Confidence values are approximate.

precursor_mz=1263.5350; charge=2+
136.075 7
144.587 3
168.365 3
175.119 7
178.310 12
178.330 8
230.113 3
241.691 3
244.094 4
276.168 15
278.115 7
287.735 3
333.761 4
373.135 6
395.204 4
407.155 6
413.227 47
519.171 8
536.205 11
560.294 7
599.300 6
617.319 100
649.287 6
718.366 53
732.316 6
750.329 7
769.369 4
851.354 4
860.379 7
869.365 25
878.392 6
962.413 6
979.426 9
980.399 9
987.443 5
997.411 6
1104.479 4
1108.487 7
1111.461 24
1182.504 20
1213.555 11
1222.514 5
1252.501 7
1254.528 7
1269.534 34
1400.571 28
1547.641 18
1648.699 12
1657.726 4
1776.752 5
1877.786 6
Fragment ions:
y1 175.12
y2 276.17
y3 413.23
y4 560.29
y5 617.32
y6 718.37
y7 869.37
y8 997.41
y9 1111.46
y10 1182.50
y11 1269.53
y12 1400.57
y13 1547.64
y14 1648.70
y15 1776.75
y16 1877.79
b2 278.12
b3 407.16
b4 536.21
b5 649.29
b6 750.33
b7 878.39
b8 979.43
b14 1657.73
y5-H2O 599.30
y7-H2O 851.35
y8-NH3 980.40
y11-NH3 1252.50
y17-NH3++ 987.44
b4-NH3 519.17
b6-H2O 732.32
b7-H2O 860.38
b8-NH3 962.41
b9-H2O 1108.49
precursor-H2O++ 1254.53
internal TQ 230.11
internal NE 244.09
internal NEE 373.14
imm(Y) 136.08
Best candidate: YNEELTQTFMSANQC[+47.9847]TGFHTR 90%
Mods: trioxidation on C15
Elemental formula: C105H156N30O39S2
Calculated monoisotopic mass: 2525.0587 Da
Mass error: -1.3 ppm
Matched intensity: 90%
Measured neutral mass: 2525.055 Da

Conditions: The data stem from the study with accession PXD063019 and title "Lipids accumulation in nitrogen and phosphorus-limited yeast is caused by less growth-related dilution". Species in the dataset: Yarrowia lipolytica and Rhodotorula toruloides. The sample was digested using trypsin. For these spectra the fragmentation method was HCD.